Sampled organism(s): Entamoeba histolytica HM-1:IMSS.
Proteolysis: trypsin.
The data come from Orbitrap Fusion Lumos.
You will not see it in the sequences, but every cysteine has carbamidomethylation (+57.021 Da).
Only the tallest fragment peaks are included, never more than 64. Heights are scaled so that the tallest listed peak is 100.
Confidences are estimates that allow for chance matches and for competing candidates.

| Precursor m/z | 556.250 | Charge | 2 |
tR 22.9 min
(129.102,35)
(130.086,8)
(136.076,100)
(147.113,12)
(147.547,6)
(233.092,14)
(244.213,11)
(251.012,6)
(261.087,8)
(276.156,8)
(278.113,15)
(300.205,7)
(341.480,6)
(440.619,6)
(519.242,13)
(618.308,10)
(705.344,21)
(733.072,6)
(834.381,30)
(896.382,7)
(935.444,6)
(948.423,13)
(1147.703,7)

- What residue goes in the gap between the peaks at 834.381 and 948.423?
  The observed gap, 114.042, agrees with the residue mass of asparagine (N), 114.043.

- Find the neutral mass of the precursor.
  Applying (m/z − 1.00728) × 2 yields 1110.485 Da.

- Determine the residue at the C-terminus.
  Lysine, i.e. K.

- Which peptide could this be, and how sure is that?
  YNESVNEEK
Match probability: 0.99

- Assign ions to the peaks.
  129.102 = y1-H2O | 130.086 = y1-NH3 | 136.076 = immonium Y | 147.113 = y1 | 261.087 = b2-NH3 | 276.156 = y2 | 278.113 = b2 | 519.242 = y4 | 618.308 = y5 | 705.344 = y6 | 834.381 = y7 | 948.423 = y8

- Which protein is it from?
  Uncharacterized protein (EHI_059690, C4M339), residues 738 to 746.

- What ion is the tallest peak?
  The signal at m/z 136.076 is annotated immonium Y: the immonium ion of tyrosine.